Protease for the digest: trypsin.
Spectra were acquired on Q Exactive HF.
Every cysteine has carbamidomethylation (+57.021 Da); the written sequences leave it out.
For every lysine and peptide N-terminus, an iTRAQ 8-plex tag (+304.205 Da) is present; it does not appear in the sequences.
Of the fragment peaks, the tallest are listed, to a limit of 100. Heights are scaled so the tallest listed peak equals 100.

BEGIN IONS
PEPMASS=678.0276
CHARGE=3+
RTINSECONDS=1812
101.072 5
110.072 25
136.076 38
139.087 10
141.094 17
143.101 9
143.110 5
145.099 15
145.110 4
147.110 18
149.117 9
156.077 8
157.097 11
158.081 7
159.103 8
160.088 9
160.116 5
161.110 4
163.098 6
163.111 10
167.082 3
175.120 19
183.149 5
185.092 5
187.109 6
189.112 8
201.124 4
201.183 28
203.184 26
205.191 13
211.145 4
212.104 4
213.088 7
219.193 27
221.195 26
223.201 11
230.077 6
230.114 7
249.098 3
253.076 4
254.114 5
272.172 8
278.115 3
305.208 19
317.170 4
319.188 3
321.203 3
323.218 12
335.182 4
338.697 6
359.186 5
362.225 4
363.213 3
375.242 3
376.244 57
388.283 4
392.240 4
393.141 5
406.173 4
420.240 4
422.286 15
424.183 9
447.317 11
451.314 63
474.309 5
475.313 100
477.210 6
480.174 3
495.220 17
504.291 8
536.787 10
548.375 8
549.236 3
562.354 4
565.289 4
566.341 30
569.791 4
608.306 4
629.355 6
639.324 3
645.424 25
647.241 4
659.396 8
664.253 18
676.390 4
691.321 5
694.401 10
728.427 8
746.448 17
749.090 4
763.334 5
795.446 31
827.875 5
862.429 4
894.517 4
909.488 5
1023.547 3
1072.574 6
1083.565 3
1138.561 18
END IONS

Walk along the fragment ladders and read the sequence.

Precursor at m/z 678.0276 and 3+, hence neutral mass 2031.061 Da.

y-ion series, C-terminus onward, starting at 19.018 (water plus a proton):
y1 451.314: +432.296 = K(+304.21)
y2 566.341: +115.027 = D
y3 694.401: +128.060 = Q
y4 795.446: +101.045 = T
y5 894.517: +99.071 = V
From the final y ion to the whole peptide (MH+): 1137.55 = a gap of unknown composition

b ions in order from the N-terminus, measured from a proton (1.007):
b1 376.244: +375.237 = A with the terminal +304.21
b2 475.313: +99.069 = V
b4 659.396: +184.083 = tentatively P + S, order unknown
b5 746.448: +87.052 = S
b7 1023.547: +277.099 = tentatively N + Y, order unknown
b8 1138.561: +115.014 = D

Together the steps give AV{184.083}S{277.099}DVTQDK, with each open stretch written as its mass.

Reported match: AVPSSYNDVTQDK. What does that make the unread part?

- PS: calculated 184.085, observed 184.083
- YN: calculated 277.106, observed 277.099
The whole peptide comes to 2031.073 Da, against 2031.061 measured.

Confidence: 0.99
Assignments:
- Imm-Q, 101.072
- Imm-Y, 136.076
- cleaved tag, 305.208
- y3-H2O²⁺, 338.697
- b1, 376.244
- int. YND, 393.141
- a2, 447.317
- y1, 451.314
- b2, 475.313
- y2, 566.341
- b4, 659.396
- int. PSSYND, 664.253
- y3-H2O, 676.390
- y3, 694.401
- b5-H2O, 728.427
- b5, 746.448
- y4, 795.446
- y5, 894.517
- b6, 909.488
- b7, 1023.547
- b8, 1138.561